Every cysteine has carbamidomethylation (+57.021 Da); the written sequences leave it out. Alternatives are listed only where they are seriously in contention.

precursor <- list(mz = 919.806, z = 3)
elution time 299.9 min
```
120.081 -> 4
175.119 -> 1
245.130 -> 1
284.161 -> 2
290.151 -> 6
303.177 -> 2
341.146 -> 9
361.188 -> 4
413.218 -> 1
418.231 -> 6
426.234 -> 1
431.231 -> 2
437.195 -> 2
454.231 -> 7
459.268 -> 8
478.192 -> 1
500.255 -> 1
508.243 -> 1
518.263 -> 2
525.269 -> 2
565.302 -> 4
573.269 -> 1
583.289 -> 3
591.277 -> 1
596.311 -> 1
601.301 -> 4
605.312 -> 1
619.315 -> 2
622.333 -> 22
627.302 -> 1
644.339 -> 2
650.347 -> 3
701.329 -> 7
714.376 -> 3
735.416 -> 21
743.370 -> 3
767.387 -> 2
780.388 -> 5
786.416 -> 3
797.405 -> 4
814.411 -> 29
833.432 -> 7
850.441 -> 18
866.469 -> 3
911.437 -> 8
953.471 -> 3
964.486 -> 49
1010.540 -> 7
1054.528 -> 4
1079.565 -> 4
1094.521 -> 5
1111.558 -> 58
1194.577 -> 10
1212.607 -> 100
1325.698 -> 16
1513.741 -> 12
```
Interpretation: AAFAPDQIPVSFSTITFNDIYGVQR (almost certain, 99%)
PTMs: none
Intensity explained: 80%
Backbone bonds with an ion: 16 of 24
Protein match: Glutathione peroxidase (BN1205_080440, B9QEL4)
Neutral mass: 2756.396 Da
Marked peaks:
- imm(F), 120.081
- y1, 175.119
- internal-PVS, 284.161
- b3, 290.151
- y2, 303.177
- internal-PDQ, 341.146
- b4, 361.188
- internal-PVSF, 431.231
- internal-PDQI, 454.231
- y4, 459.268
- internal-TFND, 478.192
- internal-PVSFS, 518.263
- b6, 573.269
- y5-NH3, 605.312
- y5, 622.333
- b7, 701.329
- y6, 735.416
- a8, 786.416
- b8, 814.411
- y7, 850.441
- y8, 964.486
- b10, 1010.540
- b11-H2O, 1079.565
- y9-NH3, 1094.521
- y9, 1111.558
- y10, 1212.607
- y11, 1325.698

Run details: The study covers Homo sapiens and Toxoplasma gondii RH. Conditions of this sample: strain: RH AP2XII-1 mAID / AP2XI-2 mAID; material: infected human foreskin fibroblast cells; genotype: AP2XII-1 and AP2XI-2 conditional double knockdown (auxin-inducible degron); treatment: indole-3-acetic acid (AP2 depletion); time: 48 h; medium: DMEM with 10% fetal bovine serum. Protease used: trypsin. The instrument was Q Exactive HF.